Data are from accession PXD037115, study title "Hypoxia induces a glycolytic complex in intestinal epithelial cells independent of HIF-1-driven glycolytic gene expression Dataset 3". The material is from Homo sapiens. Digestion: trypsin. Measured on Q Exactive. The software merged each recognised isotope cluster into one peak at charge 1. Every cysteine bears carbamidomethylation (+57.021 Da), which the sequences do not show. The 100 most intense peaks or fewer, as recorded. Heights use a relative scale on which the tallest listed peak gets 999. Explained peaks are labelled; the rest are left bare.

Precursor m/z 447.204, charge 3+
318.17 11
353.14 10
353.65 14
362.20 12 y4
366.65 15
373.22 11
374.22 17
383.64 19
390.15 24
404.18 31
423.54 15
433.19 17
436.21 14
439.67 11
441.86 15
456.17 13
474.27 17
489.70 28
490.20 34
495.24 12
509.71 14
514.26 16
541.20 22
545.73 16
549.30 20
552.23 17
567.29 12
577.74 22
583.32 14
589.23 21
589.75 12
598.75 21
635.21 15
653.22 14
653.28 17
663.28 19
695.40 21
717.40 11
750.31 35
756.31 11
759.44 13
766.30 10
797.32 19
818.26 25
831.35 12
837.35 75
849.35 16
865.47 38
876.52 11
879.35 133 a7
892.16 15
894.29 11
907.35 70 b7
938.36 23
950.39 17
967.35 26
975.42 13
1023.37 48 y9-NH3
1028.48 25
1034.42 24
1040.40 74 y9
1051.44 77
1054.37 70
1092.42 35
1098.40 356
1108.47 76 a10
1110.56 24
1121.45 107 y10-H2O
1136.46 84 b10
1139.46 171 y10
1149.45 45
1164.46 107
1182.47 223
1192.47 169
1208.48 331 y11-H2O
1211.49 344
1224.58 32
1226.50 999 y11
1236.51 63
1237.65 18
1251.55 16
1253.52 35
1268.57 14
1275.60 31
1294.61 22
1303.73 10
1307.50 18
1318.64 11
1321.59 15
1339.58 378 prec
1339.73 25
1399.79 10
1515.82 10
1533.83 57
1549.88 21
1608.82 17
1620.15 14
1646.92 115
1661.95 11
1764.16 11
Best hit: ISVYYNEATGGK plus a potassium ion in place of a proton (+37.956 Da), site not determined
Estimated probability: 0.80